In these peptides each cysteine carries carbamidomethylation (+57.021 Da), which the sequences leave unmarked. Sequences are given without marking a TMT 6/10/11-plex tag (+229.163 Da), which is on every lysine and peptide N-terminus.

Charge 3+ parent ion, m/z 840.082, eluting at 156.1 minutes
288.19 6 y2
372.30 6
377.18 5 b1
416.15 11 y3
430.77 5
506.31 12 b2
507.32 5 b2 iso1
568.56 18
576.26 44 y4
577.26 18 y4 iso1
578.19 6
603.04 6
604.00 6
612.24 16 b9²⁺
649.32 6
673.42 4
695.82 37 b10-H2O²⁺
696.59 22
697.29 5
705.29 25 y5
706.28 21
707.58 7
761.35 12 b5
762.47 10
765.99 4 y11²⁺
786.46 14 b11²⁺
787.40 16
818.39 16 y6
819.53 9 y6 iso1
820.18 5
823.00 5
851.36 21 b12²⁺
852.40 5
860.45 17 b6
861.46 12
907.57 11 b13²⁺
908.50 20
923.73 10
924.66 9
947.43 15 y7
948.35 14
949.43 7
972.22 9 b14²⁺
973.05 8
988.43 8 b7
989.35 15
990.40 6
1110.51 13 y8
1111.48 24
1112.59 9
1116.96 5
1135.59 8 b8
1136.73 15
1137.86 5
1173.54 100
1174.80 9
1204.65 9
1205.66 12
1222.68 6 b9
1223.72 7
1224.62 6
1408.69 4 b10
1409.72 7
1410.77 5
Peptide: FEPSAVQFSWYELECQLR, probability 99%
Modified residues: only the fixed ones
Molecular formula: C113[13C]4H169N26[15N]O33S
Bonds covered: 14 of 17
Observed mass: 2517.224 Da
Residues the ladder does not order: P3-A5, L17-R18

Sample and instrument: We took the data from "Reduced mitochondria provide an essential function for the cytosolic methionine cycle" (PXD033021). In terms of species, the sample is from Paratrimastix pyriformis. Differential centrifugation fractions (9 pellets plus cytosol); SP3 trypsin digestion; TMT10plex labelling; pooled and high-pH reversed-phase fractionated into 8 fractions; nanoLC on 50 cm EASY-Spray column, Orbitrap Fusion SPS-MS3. The sample: material: cells; tmt channels: differential centrifugation subcellular fractions (LOPIT). The digest was prepared with trypsin. MS instrument: Orbitrap Fusion | fragmentation: CID. Low-resolution MS/MS; allow 0.5 m/z on fragment masses.